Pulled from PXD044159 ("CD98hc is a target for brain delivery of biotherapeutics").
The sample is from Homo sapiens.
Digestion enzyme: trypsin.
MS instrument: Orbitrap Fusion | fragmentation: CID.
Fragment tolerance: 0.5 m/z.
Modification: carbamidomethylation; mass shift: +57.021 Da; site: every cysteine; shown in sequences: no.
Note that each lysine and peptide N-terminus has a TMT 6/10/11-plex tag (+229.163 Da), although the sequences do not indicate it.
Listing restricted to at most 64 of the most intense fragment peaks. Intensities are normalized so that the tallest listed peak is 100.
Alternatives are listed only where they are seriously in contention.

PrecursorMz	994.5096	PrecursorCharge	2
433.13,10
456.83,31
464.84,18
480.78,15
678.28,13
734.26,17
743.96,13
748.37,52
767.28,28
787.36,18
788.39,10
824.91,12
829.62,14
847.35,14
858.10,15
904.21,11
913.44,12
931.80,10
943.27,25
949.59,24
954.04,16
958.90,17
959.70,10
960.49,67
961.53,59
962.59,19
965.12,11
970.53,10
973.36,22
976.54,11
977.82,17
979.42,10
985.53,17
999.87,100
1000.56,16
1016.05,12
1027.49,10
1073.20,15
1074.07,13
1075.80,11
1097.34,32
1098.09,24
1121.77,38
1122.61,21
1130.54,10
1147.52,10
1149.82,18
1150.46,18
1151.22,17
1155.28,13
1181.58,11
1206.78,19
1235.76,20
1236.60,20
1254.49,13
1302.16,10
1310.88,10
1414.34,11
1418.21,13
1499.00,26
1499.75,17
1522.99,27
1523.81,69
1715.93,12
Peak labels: 734.26 = b5 | 847.35 = b6 | 976.54 = b7-H2O or y6-H2O | 985.53 = parent-H2O++ | 1254.49 = y8
Candidate: FGGQDIFMTEEQK
Match confidence: about even, 60%
Alternatives: none
Precursor neutral mass: 1987.005 Da